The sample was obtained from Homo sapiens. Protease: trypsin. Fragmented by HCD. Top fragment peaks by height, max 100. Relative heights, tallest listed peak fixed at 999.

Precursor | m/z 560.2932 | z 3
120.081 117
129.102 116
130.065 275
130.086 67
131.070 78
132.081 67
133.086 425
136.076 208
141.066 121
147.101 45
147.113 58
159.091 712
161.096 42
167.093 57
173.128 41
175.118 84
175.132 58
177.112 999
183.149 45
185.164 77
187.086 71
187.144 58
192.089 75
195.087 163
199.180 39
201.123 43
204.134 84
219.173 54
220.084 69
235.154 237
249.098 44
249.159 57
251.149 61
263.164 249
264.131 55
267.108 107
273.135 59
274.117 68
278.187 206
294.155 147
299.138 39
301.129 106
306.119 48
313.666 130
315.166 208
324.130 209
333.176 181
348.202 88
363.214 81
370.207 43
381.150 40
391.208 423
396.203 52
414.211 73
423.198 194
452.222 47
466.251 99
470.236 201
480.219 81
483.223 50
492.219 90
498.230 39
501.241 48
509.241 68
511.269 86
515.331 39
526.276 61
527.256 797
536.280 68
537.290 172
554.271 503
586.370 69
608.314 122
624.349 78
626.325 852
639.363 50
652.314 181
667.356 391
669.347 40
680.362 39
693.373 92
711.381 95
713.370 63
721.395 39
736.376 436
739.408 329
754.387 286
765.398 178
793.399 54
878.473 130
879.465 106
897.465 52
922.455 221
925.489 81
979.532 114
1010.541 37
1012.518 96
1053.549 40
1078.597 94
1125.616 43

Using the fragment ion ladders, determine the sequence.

A neutral mass of 1677.858 Da follows from the precursor at m/z 560.2932 with charge 3+.

y series, C-terminal residue first, counted from water plus a proton (19.018):
y1 147.113: +128.095 = K
y2 204.134: +57.021 = G
y3 333.176: +129.042 = E
y4 470.236: +137.060 = H
y5 527.256: +57.020 = G
y6 626.325: +99.069 = V
y7 739.408: +113.083 = L/I
y8 925.489: +186.081 = W
y9 1012.518: +87.029 = S
Delta (MH+ - last y): 666.35 = an unassigned stretch

Reading the b ions from the N-terminus, with a proton (1.007) as the start:
b1 141.066: +140.059 = P with the terminal +43.01
b3 391.208: +250.142 = a gap that may be H + L/I (this step gives no order)
b4 554.271: +163.063 = Y
b5 667.356: +113.085 = L/I
b6 754.387: +87.031 = S
b8 1053.549: +299.162 = a gap that may be L/I + W (this step gives no order)

Reading, N- to C-terminus: [Carbamyl]-P<gap 250.142>YLSWLVGHEGK (unresolved stretches are given as masses). Any L could be I.

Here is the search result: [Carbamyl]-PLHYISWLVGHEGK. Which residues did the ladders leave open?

LH accounts for the 250.142 gap (calc. 250.143).
Calculated mass 1677.863 Da; observed 1677.858 Da.

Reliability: 99%
Fragment ions:
147.113: y1+
204.134: y2+
333.176: y3+
167.093: y3++
470.236: y4+
527.256: y5+
264.131: y5++
626.325: y6+
313.666: y6++
739.408: y7+
370.207: y7++
925.489: y8+
1012.518: y9+
713.370: y12++
141.066: b1+
391.208: b3+
554.271: b4+
667.356: b5+
754.387: b6+
1053.549: b8+
129.102: y1-H2O+
130.086: y1-NH3+
315.166: y3-H2O+
452.222: y4-H2O+
509.241: y5-H2O+
608.314: y6-H2O+
721.395: y7-H2O+
736.376: b6-H2O+
922.455: b7-H2O+
363.214: a3+
526.276: a4+
639.363: a5+
173.128: internal IS-CO
195.087: internal GH
201.123: internal IS
249.098: internal HE-H2O
251.149: internal LH
267.108: internal HE
273.135: internal HY-CO
274.117: internal SW
294.155: internal VGH
301.129: internal HY
306.119: internal GHE-H2O
324.130: internal GHE
381.150: internal GHEG
414.211: internal LHY
423.198: internal VGHE
501.241: internal HYIS
136.076: immonium Y
159.091: immonium W